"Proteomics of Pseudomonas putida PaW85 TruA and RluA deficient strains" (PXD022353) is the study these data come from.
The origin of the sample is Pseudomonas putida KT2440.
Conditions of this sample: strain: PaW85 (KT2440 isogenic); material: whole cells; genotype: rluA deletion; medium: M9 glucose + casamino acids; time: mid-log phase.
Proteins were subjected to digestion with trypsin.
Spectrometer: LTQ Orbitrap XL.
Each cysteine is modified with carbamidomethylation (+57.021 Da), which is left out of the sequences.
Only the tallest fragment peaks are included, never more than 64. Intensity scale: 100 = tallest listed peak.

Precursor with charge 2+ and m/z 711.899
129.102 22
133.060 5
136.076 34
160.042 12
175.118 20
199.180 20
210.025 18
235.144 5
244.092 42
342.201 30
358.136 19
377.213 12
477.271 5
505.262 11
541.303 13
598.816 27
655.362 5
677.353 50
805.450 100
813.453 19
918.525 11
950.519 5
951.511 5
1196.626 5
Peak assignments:
- y1 +R, 175.118
- y3 +TT, 377.213
- y6 +GKD, 677.353
- y7 +K, 805.450
- y8 +L, 918.525
- y9++ +Y, 541.303
- y10 +D, 1196.626
- y10++, 598.816
- y11++ +L, 655.362
- b3 +LLD, 342.201
- b4 +Y, 505.262
- a2, 199.180
- a4, 477.271
- Imm-Y, 136.076
Suggested sequence: LLDYLKGKDTTR
Match confidence: near certain, 99%
Chemical formula: C63H107N17O20
Calculated mass: 1421.7878 Da
Share of listed intensity explained: 69%
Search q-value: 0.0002
Source protein: Small ribosomal subunit protein uS15 (rpsO, Q88DV9)
Location: 66-77
Taxon: Pseudomonas putida